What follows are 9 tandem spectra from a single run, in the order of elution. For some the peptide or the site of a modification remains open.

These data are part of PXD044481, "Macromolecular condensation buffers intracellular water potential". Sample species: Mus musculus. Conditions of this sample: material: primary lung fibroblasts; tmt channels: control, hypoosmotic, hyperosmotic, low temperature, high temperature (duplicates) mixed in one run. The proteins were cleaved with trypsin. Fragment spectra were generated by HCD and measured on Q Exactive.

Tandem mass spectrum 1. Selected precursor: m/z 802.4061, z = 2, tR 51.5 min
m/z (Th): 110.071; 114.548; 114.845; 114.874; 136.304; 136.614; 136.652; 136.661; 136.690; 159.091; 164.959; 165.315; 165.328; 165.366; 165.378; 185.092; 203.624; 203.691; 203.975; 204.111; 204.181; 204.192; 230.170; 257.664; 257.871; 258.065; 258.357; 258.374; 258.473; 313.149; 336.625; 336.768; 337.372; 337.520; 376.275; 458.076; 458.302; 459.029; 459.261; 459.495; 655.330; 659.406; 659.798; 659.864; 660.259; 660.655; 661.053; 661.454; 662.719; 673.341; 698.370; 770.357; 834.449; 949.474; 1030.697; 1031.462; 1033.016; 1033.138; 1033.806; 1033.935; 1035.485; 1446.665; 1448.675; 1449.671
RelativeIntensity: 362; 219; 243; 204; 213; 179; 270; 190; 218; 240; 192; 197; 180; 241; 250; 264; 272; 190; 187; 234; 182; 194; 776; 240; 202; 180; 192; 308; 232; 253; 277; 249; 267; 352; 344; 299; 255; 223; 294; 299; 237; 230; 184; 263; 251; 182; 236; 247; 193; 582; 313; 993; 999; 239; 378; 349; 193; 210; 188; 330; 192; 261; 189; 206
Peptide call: [Acetyl]-AAAGWRDGSGQEK[TMT6plex]
Probability correct: 90%
Bond coverage: 5 of 12
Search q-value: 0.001
Explained peaks: 834.449 y6, 770.357 b7, 230.170 intact tag, 376.275 y1, 185.092 b2, 313.149 b4, 159.091 W immonium, 949.474 y7, 655.330 b6

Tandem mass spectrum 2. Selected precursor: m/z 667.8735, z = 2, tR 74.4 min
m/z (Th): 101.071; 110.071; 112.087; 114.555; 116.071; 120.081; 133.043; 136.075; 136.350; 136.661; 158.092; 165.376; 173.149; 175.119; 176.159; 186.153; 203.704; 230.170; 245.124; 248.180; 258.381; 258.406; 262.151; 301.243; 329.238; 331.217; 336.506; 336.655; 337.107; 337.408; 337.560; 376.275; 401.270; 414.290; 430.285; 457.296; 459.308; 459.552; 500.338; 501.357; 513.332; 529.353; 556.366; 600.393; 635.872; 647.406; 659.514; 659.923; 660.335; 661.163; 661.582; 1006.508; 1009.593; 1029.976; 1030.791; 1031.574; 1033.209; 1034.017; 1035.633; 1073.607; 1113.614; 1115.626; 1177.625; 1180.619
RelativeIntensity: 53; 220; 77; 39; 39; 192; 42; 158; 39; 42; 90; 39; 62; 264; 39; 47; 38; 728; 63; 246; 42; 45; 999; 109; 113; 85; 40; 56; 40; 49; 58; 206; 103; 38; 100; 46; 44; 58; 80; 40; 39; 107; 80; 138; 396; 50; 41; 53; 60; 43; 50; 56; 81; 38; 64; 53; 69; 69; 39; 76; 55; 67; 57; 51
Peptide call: [TMT6plex]-VAGVLTSTDSR
Probability correct: 70%
Alternative assignments: [TMT6plex]-TVVAPM[Oxidation]LDSR with an M+1 precursor (5%); another sequence or form (25%)
Explained peaks (top candidate): 262.151 y2, 230.170 intact tag, 175.119 y1, 329.238 b1, 301.243 a1, 158.092 y1-NH3, 556.366 b4, 112.087 R-NH3 immonium, 1073.607 b9, 245.124 y2-NH3, 1006.508 y10, 457.296 b3

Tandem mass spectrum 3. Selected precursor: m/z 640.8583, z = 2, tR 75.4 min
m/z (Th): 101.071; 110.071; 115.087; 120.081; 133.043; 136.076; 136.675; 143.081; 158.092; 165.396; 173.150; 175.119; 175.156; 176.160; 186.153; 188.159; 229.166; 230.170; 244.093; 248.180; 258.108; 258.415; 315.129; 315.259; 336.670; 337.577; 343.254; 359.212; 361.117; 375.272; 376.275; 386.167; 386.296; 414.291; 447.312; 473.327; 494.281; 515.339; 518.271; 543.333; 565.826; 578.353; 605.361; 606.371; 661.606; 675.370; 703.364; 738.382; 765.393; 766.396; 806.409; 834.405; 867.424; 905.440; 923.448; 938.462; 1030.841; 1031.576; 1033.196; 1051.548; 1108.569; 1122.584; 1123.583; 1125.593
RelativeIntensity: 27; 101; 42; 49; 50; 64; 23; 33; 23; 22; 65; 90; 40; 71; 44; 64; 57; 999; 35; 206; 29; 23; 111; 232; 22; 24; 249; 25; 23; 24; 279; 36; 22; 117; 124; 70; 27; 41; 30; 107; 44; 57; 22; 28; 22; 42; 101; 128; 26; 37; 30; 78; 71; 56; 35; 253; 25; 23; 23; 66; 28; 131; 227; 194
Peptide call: [TMT6plex]-IAEC[Carbamidomethyl]MAK[TMT6plex]
Probability correct: 99%
Bond coverage: 6 of 6
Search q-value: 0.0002
Explained peaks: 230.170 intact tag, 376.275 y1, 938.462 y6, 343.254 b1, 315.259 a1, 738.382 y4, 447.312 y2, 414.291 b2, 543.333 b3, 703.364 b4, 834.405 b5, 867.424 y5, 578.353 y3, 905.440 b6, 133.043 C(cam) immonium, 675.370 a4, 515.339 a3, 806.409 a5, 361.117 int AEC[Carbamidomethyl], 386.296 a2

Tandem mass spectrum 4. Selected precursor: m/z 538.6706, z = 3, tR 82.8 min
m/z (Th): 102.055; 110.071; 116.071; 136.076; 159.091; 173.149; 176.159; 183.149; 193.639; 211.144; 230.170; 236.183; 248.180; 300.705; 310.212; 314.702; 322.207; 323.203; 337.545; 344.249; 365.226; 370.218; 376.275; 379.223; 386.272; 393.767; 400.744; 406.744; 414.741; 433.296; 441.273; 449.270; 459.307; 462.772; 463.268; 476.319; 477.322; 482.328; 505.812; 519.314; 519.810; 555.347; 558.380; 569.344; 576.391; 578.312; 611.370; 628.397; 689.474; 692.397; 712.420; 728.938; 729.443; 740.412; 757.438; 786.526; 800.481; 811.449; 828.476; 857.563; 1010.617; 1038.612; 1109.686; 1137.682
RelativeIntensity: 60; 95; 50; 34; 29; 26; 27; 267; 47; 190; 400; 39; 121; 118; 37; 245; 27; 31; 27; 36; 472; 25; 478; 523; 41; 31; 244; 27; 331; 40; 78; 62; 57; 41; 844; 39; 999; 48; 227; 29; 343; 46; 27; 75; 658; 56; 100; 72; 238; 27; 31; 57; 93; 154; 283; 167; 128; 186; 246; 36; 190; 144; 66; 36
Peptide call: [TMT6plex]-RLEEAPLVTK[TMT6plex]
Probability correct: 99%
Bond coverage: 8 of 9
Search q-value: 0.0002
Explained peaks: 477.322 y2, 463.268 b6++, 576.391 y3, 379.223 b4++, 376.275 y1, 230.170 intact tag, 519.810 b7++, 414.741 b5++, 757.438 b4, 183.149 int PL-CO, 828.476 b5, 314.702 b3++, 689.474 y4, 211.144 int PL, 1010.617 a7, 811.449 b5-NH3, 786.526 y5, 740.412 b4-NH3, 1038.612 b7, 800.481 a5, 611.370 b3-NH3, 729.443 a4, 569.344 b8++, 628.397 b3, 1109.686 a8, 102.055 E immonium, 459.307 y2-H2O, 482.328 b2-NH3, 193.639 b1++, 386.272 b1, 310.212 int PLV, 1137.682 b8, 857.563 y6, 393.767 y5++, 558.380 y3-H2O, 370.218 b4-H2O++

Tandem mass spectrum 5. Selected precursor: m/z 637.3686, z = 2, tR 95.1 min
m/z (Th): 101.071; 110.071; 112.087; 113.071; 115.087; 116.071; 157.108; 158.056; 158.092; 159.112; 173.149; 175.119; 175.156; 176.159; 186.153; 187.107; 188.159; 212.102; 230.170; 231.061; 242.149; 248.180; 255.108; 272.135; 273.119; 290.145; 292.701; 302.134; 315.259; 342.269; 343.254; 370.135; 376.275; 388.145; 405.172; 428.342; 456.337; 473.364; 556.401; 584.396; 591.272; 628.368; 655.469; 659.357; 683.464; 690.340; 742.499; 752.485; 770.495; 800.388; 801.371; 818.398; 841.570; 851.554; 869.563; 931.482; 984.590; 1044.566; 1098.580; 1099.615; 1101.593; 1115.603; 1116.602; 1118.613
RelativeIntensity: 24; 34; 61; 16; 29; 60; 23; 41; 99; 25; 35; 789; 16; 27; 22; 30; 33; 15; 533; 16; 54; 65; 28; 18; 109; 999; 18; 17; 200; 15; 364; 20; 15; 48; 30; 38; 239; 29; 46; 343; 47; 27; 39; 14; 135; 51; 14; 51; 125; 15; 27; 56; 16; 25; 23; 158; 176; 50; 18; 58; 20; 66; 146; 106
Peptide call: [TMT6plex]-LLQVSVDDR
Probability correct: 99%
Bond coverage: 8 of 8
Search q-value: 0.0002
Explained peaks: 290.145 y2, 175.119 y1, 230.170 intact tag, 343.254 b1, 584.396 b3, 456.337 b2, 315.259 a1, 984.590 b7, 931.482 y8, 683.464 b4, 770.495 b5, 273.119 y2-NH3, 158.092 y1-NH3, 112.087 R-NH3 immonium, 1099.615 b8, 818.398 y7, 242.149 int LQ, 690.340 y6, 752.485 b5-H2O, 388.145 y3-NH3, 591.272 y5, 556.401 a3, 655.469 a4, 428.342 a2, 405.172 y3, 187.107 int VS, 628.368 parent-H2O++, 801.371 y7-NH3, 851.554 b6-H2O, 159.112 int VS-CO, 101.071 Q immonium, 157.108 y1-H2O, 869.563 b6, 272.135 y2-H2O, 302.134 int SVD, 841.570 a6, 231.061 int DD, 800.388 y7-H2O, 742.499 a5

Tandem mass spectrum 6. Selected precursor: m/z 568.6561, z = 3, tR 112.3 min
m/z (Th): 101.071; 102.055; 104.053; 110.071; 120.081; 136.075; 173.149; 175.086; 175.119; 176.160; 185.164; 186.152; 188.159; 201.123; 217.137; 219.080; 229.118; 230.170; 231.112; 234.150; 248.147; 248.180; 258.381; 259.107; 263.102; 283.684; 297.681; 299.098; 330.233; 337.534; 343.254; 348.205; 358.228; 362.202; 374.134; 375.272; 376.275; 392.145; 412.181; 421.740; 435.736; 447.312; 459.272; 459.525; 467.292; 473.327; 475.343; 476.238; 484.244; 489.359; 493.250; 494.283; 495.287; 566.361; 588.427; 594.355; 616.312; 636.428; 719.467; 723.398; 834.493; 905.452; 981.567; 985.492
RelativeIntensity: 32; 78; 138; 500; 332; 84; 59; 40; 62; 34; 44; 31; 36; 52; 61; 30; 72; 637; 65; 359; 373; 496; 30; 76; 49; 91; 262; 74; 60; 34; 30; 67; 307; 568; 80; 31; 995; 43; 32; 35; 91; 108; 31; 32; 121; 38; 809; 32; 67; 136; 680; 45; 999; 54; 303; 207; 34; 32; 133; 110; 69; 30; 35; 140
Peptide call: [TMT6plex]-QHVEFDMLVK[TMT6plex]
Probability correct: 99%
Bond coverage: 9 of 9
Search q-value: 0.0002
Explained peaks: 495.287 b2, 376.275 y1, 475.343 y2, 493.250 b6++, 230.170 intact tag, 362.202 b4++, 110.071 H immonium, 248.147 b2++, 120.081 F immonium, 358.228 b1, 588.427 y3, 297.681 b3++, 594.355 b3, 985.492 b6, 104.053 M immonium, 719.467 y4, 467.292 a2, 723.398 b4, 435.736 b5++, 374.134 int EFD-H2O, 102.055 E immonium, 229.118 int VE, 834.493 y5, 484.244 b6-H2O++, 330.233 a1, 566.361 a3, 201.123 int VE-CO, 263.102 int FD, 392.145 int EFD, 981.567 y6, 101.071 Q immonium

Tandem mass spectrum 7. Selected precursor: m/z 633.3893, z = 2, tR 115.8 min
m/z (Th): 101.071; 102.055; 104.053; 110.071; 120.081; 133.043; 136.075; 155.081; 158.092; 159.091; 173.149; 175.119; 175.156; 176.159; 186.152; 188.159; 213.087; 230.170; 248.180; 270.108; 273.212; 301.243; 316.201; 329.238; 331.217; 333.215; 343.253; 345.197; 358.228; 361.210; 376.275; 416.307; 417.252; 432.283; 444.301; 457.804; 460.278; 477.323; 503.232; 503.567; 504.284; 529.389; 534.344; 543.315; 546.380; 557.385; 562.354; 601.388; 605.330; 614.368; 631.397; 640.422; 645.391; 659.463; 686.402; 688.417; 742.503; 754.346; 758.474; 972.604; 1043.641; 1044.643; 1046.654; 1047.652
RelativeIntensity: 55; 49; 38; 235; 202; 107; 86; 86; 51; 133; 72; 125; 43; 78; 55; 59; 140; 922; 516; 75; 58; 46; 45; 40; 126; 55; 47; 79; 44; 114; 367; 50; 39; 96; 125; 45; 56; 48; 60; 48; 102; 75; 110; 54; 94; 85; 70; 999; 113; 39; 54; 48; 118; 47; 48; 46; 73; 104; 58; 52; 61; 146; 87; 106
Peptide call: [TMT6plex]-MVM[Oxidation]LGLK[TMT6plex]
Probability correct: 90%
Bond coverage: 5 of 6
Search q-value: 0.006
Explained peaks: 601.388 parent-CH4SO++, 230.170 intact tag, 376.275 y1, 361.210 b1, 432.283 a2, 546.380 y3, 742.503 y5-CH4SO, 460.278 b2, 333.215 a1, 543.315 b3-CH4SO, 659.463 y4, 104.053 M immonium

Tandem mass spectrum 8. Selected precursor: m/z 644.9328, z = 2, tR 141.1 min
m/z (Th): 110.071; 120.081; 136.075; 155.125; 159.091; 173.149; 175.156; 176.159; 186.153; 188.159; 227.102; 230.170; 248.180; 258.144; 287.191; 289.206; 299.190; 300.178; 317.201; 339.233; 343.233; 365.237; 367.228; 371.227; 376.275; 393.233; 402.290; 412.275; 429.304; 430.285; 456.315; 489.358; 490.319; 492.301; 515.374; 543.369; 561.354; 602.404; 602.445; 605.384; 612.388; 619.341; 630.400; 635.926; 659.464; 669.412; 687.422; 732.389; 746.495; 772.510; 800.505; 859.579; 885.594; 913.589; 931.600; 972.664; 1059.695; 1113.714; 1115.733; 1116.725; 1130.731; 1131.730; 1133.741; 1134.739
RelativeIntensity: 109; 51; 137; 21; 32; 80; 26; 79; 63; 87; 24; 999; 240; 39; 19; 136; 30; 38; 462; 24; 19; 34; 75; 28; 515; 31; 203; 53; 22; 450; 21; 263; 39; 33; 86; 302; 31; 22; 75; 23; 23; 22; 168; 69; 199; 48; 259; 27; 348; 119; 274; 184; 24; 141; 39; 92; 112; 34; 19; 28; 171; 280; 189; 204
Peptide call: [TMT6plex]-SLLSGLLK[TMT6plex]
Probability correct: 50%
Alternative assignments: [TMT6plex]-SILSGIIK[TMT6plex] (50%)
Explained peaks (top candidate): 230.170 intact tag, 376.275 y1, 317.201 b1, 430.285 b2, 746.495 y5, 543.369 b3, 800.505 b6, 489.358 y2, 687.422 b5, 402.290 a2, 659.464 y4, 859.579 y6, 630.400 b4, 913.589 b7, 289.206 a1, 772.510 a6, 972.664 y7, 515.374 a3, 602.445 y3, 635.926 parent-H2O++, 412.275 b2-H2O, 669.412 b5-H2O, 258.144 int LSG, 365.237 y5-NH3++, 371.227 int LLSG, 885.594 a7, 612.388 b4-H2O, 602.404 a4

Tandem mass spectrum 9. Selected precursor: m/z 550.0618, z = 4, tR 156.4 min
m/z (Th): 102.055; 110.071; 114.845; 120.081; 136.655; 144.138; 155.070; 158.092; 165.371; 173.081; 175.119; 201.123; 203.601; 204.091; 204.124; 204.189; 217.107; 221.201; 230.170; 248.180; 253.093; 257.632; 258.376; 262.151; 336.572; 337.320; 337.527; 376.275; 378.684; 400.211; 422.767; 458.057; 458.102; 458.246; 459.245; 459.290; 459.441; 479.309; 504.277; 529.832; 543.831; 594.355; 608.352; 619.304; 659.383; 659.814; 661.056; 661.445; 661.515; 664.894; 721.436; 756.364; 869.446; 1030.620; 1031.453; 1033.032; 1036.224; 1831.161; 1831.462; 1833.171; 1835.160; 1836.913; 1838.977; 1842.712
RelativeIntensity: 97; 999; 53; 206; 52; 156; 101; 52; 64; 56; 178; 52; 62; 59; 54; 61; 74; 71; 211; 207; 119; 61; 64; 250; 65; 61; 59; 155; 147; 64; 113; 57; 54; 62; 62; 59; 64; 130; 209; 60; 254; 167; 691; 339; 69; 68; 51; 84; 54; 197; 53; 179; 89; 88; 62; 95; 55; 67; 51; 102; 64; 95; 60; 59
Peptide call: [TMT6plex]-K[TMT6plex]QELEEILHDLESR
Probability correct: 99%
Bond coverage: 10 of 13
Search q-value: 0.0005
Explained peaks: 110.071 H immonium, 608.352 b6++, 619.304 y5, 543.831 b5++, 262.151 y2, 230.170 intact tag, 504.277 y4, 664.894 b7++, 756.364 y6, 175.119 y1, 378.684 y6++, 479.309 b4++, 253.093 int HD, 422.767 b3++, 102.055 E immonium, 869.446 y7, 721.436 b8++, 158.092 y1-NH3